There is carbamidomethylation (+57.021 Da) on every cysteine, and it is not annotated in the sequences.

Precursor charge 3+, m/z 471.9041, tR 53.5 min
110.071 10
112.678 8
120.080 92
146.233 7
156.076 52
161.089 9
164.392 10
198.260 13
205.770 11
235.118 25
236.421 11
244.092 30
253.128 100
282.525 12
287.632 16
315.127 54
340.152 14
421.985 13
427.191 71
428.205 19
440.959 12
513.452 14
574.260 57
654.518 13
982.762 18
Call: NEALLGELFSSPH
Confidence in the match: 0.99
Mods: none
Precursor error: -2.2 ppm
Protein match: HAUS augmin-like complex subunit 7 (HAUS7, Q99871)
Position in protein: 161-173
Organism: Homo sapiens
Measured neutral mass: 1412.690 Da
Stretches of unproven order: N1-E2, L4-L8
Ions assigned:
- 110.071: immonium H
- 120.080: immonium F
- 156.076: y1+
- 235.118: y2-H2O+
- 244.092: b2+
- 253.128: y2+
- 287.632: y5++
- 315.127: b3+
- 427.191: y4+
- 428.205: y8-H2O++
- 574.260: y5+

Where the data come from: Sample species: Homo sapiens. Fragmentation technique: HCD.